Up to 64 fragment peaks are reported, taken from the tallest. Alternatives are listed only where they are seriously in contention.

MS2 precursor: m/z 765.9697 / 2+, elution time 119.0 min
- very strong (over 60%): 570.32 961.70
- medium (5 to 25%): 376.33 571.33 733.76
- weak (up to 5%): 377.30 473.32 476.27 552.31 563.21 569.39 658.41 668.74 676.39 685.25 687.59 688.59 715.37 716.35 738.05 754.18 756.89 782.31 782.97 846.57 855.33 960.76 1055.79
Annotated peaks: y1 (376.33), y2 (473.32), y3 (570.32), b2 (476.27), b3 (563.21), b4 (676.39), b5 (733.76), b6 (846.57), b7 (961.70), y3-H2O (552.31), y3 isotope (571.33)
Sequence: (tmt)-FVSLGIDPPK(tmt)
Confidence: confident
PTMs: a TMT 6/10/11-plex tag on the N-terminus and a TMT 6/10/11-plex tag on K10; Formula: C67[13C]8H121N13[15N]2O18; Calculated mass: 1529.9223 Da; Precursor mass error: +1.7 ppm; Intensity explained: 87%; Backbone bonds with an ion: 8 of 9; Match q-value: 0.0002; Precursor neutral mass: 1529.925 Da; Order not shown by the fragments: F1-V2

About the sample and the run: This one is from Paratrimastix pyriformis. Conditions of this sample: material: cells; tmt channels: differential centrifugation subcellular fractions (LOPIT). The sample was digested using trypsin. Fragment spectra were generated by CID and measured on Orbitrap Fusion. Expect fragment mass errors of up to 0.5 m/z.